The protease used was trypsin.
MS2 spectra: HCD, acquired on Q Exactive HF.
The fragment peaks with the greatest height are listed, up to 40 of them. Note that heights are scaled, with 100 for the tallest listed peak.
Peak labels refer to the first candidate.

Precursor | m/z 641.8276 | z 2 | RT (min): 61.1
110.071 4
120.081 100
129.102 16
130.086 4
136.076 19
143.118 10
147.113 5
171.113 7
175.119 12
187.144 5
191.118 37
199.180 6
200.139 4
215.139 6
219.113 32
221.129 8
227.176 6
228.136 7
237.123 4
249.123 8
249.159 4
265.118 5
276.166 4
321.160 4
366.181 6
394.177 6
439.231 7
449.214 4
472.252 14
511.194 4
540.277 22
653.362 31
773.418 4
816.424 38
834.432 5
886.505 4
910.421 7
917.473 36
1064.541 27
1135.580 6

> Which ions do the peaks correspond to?
y1 (175.119) | y2 (276.166) | y3 (439.231) | y4 (540.277) | y5 (653.362) | y6 (816.424) | y7 (917.473) | y8 (1064.541) | y9 (1135.580) | b2 (219.113) | b3 (366.181) | b4-H2O (449.214) | a2 (191.118) | internal LT-CO (187.144) | internal LT (215.139) | internal FT-CO (221.129) | internal TY-CO (237.123) | internal FT (249.123) | internal TY (265.118) | F immonium (120.081) | Y immonium (136.076)

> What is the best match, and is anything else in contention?
1. FAFTYLTYTR (prob. 99%)

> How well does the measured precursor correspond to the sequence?
Theoretical m/z 641.8270; mass error +1.0 ppm.

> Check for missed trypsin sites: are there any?
No missed sites.

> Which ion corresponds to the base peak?
You are looking at F immonium at m/z 120.081, which corresponds to the immonium ion of phenylalanine.